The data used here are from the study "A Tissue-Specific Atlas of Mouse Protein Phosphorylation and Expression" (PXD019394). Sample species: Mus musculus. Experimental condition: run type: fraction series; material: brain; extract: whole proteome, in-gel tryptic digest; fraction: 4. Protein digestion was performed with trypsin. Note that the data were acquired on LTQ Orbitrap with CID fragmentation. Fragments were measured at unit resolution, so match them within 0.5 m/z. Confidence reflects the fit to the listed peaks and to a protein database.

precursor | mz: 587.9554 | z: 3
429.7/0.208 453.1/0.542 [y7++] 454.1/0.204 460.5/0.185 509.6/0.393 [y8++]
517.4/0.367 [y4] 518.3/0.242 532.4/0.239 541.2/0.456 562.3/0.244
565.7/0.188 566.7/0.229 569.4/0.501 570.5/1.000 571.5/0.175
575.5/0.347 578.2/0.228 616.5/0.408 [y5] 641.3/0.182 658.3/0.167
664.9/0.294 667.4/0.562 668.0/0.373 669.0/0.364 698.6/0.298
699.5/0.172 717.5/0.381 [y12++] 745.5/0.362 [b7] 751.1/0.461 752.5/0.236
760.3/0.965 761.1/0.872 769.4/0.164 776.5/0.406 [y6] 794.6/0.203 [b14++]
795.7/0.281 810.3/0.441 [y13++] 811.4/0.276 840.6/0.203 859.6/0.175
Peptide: AAWTSDIIQC[Carbamidomethyl]VDNIR
Confidence in the match: 0.99
Elemental formula: C75H120N22O25S | Calculated monoisotopic mass: 1760.8516 Da | Share of listed intensity explained: 25% | Cleavages seen: 8 of 14 | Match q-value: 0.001 | Species: Mus musculus | Precursor neutral mass: 1760.844 Da | Residues whose order the peaks leave open: T4-I7, D12-I14